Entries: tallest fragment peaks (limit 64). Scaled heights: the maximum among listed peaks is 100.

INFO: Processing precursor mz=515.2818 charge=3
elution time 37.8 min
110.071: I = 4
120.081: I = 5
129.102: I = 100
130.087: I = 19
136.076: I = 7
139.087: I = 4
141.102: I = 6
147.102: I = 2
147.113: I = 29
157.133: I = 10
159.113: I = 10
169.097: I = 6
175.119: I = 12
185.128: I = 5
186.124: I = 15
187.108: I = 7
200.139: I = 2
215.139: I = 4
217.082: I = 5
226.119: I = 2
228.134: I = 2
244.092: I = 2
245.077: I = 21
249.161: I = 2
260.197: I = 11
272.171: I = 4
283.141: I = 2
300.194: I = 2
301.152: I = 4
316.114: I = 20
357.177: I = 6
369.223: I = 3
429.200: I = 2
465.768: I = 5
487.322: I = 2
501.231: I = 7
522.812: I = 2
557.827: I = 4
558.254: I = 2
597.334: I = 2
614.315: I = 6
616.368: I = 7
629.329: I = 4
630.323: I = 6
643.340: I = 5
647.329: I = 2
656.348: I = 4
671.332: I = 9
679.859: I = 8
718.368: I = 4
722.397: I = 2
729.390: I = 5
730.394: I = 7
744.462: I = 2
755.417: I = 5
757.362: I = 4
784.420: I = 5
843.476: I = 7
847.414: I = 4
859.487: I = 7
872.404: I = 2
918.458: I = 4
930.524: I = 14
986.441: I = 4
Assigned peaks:
147.113 y_1 +K
260.197 y_2 +I
487.322 y_4 +NI
616.368 y_5 +E
744.462 y_6 +K
859.487 y_7 +D
930.524 y_8 +A
465.768 y_8++
557.827 y_10++ +AI
679.859 y_12++ +DE
186.124 b_2 +GK
301.152 b_3 +D
501.231 b_5 +EA
614.315 b_6 +I
129.102 y_1-H2O
130.087 y_1-NH3
169.097 b_2-NH3
283.141 b_3-H2O
316.114 int(DEA)
357.177 int(ENI)
429.200 int(DEAI)
Matches: {"GKDEAIADKENIIK": "firm, 99%"}
PTMs: none
Monoisotopic mass: 1542.8253 Da
Precursor error: -1.1 ppm
Explained intensity: 56%
Bond coverage: 11 of 13
Protein: Uncharacterized protein (LOC101247450, A0A3Q7HSI3)
Location: 70-83
Order not shown by the fragments: G1-K2, N11-I12

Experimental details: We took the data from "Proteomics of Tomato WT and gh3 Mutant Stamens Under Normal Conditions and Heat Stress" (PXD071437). The sample derives from Solanum lycopersicum. Sample details: strain: Micro-Tom; material: stamens from 10 mm floral buds. The peptides result from digestion with trypsin. Spectrometer: Q Exactive.